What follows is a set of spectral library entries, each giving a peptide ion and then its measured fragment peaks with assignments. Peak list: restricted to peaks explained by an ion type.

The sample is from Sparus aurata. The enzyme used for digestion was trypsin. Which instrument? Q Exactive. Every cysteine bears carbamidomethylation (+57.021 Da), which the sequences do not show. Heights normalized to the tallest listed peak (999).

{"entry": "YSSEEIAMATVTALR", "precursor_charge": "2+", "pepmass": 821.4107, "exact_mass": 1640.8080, "peakList": [[933.514, 999, "y9"], [862.478, 527, "y8"], [136.075, 508, "immonium Y"], [731.438, 390, "y7"], [1046.599, 377, "y10"], [660.401, 220, "y6"], [1175.642, 205, "y11"], [346.123, 185, "int. SEE"], [175.118, 173, "y1"], [217.081, 145, "int. SE"], [223.107, 126, "a2"], [320.123, 120, "b3-H2O"], [460.286, 114, "y4"], [433.155, 111, "int. SSEE"], [251.102, 90, "b2"], [201.123, 84, "int. TV"], [1304.683, 81, "y12"], [1391.721, 81, "y13"], [259.091, 80, "int. EE"], [596.217, 71, "b5"], [233.091, 69, "b2-H2O"], [215.138, 67, "int. EI-CO"], [199.070, 62, "int. SE-H2O"], [243.133, 61, "int. EI"], [559.355, 52, "y5"], [189.086, 51, "int. SE-CO"], [185.128, 51, "int. IA"], [157.133, 50, "int. IA-CO"], [449.166, 50, "b4-H2O"], [359.239, 48, "y3"], [578.208, 46, "b5-H2O"], [288.202, 42, "y2"], [173.128, 38, "int. TV-CO"]]}
Probability correct: 0.99